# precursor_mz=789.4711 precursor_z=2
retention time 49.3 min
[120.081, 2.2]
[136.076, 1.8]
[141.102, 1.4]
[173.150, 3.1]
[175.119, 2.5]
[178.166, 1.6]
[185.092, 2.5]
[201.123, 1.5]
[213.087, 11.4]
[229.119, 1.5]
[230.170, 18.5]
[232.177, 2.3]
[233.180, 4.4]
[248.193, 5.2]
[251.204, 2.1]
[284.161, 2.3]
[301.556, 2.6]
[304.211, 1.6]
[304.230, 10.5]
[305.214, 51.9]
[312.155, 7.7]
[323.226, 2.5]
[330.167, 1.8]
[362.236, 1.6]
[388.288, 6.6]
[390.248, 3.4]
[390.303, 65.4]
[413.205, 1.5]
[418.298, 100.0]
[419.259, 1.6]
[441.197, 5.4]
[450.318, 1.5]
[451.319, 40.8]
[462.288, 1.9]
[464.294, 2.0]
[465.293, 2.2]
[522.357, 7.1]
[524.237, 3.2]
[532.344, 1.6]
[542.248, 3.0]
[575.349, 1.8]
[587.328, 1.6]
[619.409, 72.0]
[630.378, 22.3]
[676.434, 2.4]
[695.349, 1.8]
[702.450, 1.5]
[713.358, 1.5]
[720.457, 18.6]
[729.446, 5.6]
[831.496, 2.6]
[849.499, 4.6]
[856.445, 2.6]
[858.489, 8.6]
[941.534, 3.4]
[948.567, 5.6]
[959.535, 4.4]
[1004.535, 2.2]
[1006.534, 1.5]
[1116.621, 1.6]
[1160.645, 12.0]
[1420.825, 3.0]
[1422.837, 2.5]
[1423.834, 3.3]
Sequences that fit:
1) (+304.21)-LPDVETPAK(+304.21) - 0.99
Modifications: a TMTpro tag on the N-terminus and a TMTpro tag on K9
Chemical formula: C59[13C]14H122N12[15N]4O21
Theoretical neutral mass: 1576.9322 Da
Precursor error: -2.9 ppm
Intensity explained: 80%
Order taken from the database: P2-D3
Ions assigned:
- 185.092: PD-CO internal
- 201.123: VE-CO internal
- 213.087: PD internal
- 229.119: VE internal
- 305.214: cleaved tag
- 312.155: PDV internal
- 330.167: VET internal
- 390.303: a1
- 418.298: b1
- 441.197: PDVE internal
- 451.319: y1
- 522.357: y2
- 542.248: PDVET internal
- 619.409: y3
- 630.378: b3
- 702.450: y4-H2O
- 720.457: y4
- 729.446: b4
- 831.496: y5-H2O
- 849.499: y5
- 858.489: b5
- 941.534: b6-H2O
- 948.567: y6
- 959.535: b6
- 1160.645: y8

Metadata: Taxon: Rattus norvegicus. The sample: material: whole brain. The digest was prepared with trypsin. Instrument = Orbitrap Fusion; fragmentation = HCD.